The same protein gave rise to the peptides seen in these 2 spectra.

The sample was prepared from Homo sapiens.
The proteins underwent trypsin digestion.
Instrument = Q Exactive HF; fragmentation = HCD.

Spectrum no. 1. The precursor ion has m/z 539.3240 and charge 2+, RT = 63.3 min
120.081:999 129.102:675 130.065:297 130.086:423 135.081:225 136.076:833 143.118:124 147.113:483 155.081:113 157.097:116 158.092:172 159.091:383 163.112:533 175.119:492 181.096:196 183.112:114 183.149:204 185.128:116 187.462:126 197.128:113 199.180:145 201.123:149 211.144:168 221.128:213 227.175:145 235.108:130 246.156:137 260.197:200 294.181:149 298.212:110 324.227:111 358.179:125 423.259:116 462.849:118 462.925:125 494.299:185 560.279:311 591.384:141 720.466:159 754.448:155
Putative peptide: M(ox)PLLLAYLK, 0.95
Peaks accounted for:
120.081:999[none] 129.102:675[y1-18] 130.065:297[none] 130.086:423[y1-17] 135.081:225[none] 136.076:833[imm Y] 143.118:124[none] 147.113:483[y1] 155.081:113[none] 157.097:116[none] 158.092:172[none] 159.091:383[none] 163.112:533[none] 175.119:492[none] 181.096:196[b2-64] 183.112:114[none] 183.149:204[none] 185.128:116[none] 187.462:126[none] 197.128:113[none] 199.180:145[none] 201.123:149[none] 211.144:168[none] 221.128:213[none] 227.175:145[none] 235.108:130[none] 246.156:137[none] 260.197:200[y2] 294.181:149[b3-64] 298.212:110[internal LLA] 324.227:111[internal PLL] 358.179:125[b3] 423.259:116[y3] 462.849:118[none] 462.925:125[none] 494.299:185[y4] 560.279:311[none] 591.384:141[b6-64] 720.466:159[y6] 754.448:155[b7-64]

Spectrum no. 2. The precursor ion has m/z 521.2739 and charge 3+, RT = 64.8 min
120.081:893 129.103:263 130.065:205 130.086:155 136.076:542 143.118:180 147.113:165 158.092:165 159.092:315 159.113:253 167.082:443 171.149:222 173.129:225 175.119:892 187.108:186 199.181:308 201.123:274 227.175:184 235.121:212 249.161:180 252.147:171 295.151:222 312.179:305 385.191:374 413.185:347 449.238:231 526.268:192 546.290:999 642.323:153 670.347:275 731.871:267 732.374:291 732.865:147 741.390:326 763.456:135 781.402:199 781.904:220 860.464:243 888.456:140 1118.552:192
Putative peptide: VTSRPEAFQPHHR, 0.99
Peaks accounted for:
120.081:893[imm F] 129.103:263[none] 130.065:205[none] 130.086:155[none] 136.076:542[none] 143.118:180[none] 147.113:165[none] 158.092:165[y1-17] 159.092:315[none] 159.113:253[none] 167.082:443[none] 171.149:222[none] 173.129:225[a2] 175.119:892[y1] 187.108:186[none] 199.181:308[none] 201.123:274[b2] 227.175:184[none] 235.121:212[internal PH] 249.161:180[none] 252.147:171[none] 295.151:222[y2-17] 312.179:305[y2] 385.191:374[none] 413.185:347[none] 449.238:231[y3] 526.268:192[none] 546.290:999[y4] 642.323:153[none] 670.347:275[b6] 731.871:267[y12^2] 732.374:291[y12^2+i] 732.865:147[none] 741.390:326[b7] 763.456:135[none] 781.402:199[precursor^2] 781.904:220[precursor^2+i] 860.464:243[a8] 888.456:140[b8] 1118.552:192[y9]

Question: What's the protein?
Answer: Importin-4 (IPO4, Q8TEX9).

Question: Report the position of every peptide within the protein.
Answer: VTSRPEAFQPHHR (146-158), MPLLLAYLK (437-445).

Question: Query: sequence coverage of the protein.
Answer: 2% of the protein: 22 of 1081 residues.